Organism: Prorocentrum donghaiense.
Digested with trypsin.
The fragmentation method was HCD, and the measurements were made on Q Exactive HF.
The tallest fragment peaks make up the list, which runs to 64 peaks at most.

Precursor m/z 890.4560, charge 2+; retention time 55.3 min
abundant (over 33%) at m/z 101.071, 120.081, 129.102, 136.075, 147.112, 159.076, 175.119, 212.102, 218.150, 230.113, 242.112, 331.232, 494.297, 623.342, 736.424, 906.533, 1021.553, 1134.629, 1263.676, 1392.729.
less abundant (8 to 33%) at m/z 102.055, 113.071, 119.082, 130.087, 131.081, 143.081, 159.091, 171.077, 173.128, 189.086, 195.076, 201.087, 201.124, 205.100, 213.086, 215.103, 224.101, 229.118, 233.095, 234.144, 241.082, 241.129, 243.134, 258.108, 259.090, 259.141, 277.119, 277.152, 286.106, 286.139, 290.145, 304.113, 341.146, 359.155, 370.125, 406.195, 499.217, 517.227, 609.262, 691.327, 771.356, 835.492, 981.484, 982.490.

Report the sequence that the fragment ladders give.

With m/z 890.4560 and charge 2+, the precursor has a neutral mass of 1778.897 Da.

y ions: C-terminus first, starting mass water plus a proton (19.018):
y1 147.112: +128.094 = K
y2 218.150: +71.038 = A
y3 331.232: +113.082 = L/I
y4 494.297: +163.065 = Y
y5 623.342: +129.045 = E
y6 736.424: +113.082 = L/I
y7 835.492: +99.068 = V
y8 906.533: +71.041 = A
y9 1021.553: +115.020 = D
y10 1134.629: +113.076 = L/I
y11 1263.676: +129.047 = E
y12 1392.729: +129.053 = E
Delta mass, final y ion to intact peptide (MH+): 387.18 = residues left unassigned

From the N-terminus, the b series, with one proton (1.007) as its origin:
b2 159.076: +158.069 = a gap that may be A + S, or G + T (this step gives no order)
b? 517.227: +358.151 = residues left unassigned

Given the precursor mass, the b ion at 159.076 and the y ion at 1392.729 break bonds that are 229.11 apart: a gap that may be Q + T (this step gives no order)

Combined: <gap 158.069><gap 229.11>EELDAVLEYLAK. These steps give only the mass of each gap. L is written for L/I.

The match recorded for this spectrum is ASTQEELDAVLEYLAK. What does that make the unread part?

158.069: AS, 158.069 by calculation
229.11: TQ, 229.106 by calculation
The peptide's calculated mass is 1778.894 Da.

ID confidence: 99%
Ions assigned: 147.112 y1, 218.150 y2, 331.232 y3, 494.297 y4, 623.342 y5, 736.424 y6, 835.492 y7, 906.533 y8, 1021.553 y9, 1134.629 y10, 1263.676 y11, 1392.729 y12, 159.076 b2, 517.227 b5, 129.102 y1-H2O, 130.087 y1-NH3, 201.124 y2-NH3, 242.112 b3-H2O, 499.217 b5-H2O, 131.081 a2, 171.077 internal ST-H2O, 189.086 internal ST, 212.102 internal TQ-H2O, 229.118 internal LD, 230.113 internal TQ, 241.082 internal EE-H2O, 243.134 internal EL, 258.108 internal QE, 259.090 internal EE, 286.139 internal DAV, 341.146 internal TQE-H2O, 359.155 internal TQE, 406.195 internal LEY, 101.071 immonium Q, 102.055 immonium E, 136.075 immonium Y